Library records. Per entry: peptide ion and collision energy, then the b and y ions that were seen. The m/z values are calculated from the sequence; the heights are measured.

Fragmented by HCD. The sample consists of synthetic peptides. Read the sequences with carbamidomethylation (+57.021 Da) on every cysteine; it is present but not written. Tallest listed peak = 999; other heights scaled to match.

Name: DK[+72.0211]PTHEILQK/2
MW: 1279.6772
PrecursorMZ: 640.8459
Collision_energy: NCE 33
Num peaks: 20
147.113 458 y1
275.171 56 y2
316.150 280 b2
384.224 107 y6²⁺
388.255 99 y3
390.680 39 b6²⁺
413.203 28 b3
434.748 52 y7²⁺
447.222 37 b7²⁺
483.274 434 y8²⁺
501.340 110 y4
583.332 115 y9²⁺
630.382 89 y5
767.441 170 y6
780.352 157 b6
868.489 210 y7
893.436 175 b7
965.541 999 y8
1006.520 174 b8
1134.579 71 b9

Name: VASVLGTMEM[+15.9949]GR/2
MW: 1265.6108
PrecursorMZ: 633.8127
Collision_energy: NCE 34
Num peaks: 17
171.113 346 b2
175.119 165 y1
232.140 39 y2
258.145 430 b3
357.213 73 b4
379.176 55 y3
455.710 18 y8²⁺
470.297 24 b5
508.218 97 y4
527.319 21 b6
639.259 150 y5
740.307 176 y6
797.328 999 y7
910.412 649 y8
1009.481 95 y9
1096.513 152 y10
1167.550 46 y11

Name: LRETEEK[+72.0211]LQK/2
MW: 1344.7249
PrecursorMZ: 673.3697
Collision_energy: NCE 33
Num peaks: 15
147.113 782 y1
270.192 85 b2
275.171 314 y2
315.166 87 b5²⁺
388.255 208 y3
479.746 221 b7²⁺
500.283 122 b4
588.372 140 y4
629.325 195 b5
717.414 94 y5
758.368 566 b6
958.484 999 b7
1071.568 949 b8
1076.547 134 y8
1199.627 582 b9

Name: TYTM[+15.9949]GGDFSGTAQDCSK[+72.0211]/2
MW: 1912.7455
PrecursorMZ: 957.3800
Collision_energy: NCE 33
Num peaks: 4
219.134 551 y1
265.118 341 b2
306.166 999 y2
644.262 272 y11²⁺

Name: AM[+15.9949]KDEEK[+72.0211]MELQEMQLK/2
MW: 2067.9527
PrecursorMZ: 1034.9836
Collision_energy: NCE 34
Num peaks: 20
147.113 613 y1
219.080 344 b2
260.197 603 y2
388.255 381 y3
462.202 346 b4
519.296 615 y4
591.244 199 b5
648.339 444 y5
776.397 541 y6
889.481 944 y7
920.403 154 b7
925.947 515 y14²⁺
1018.524 999 y8
1051.443 179 b8
1149.564 508 y9
1180.486 172 b9
1293.570 164 b10
1349.680 325 y10
1478.723 390 y11
1722.792 250 y13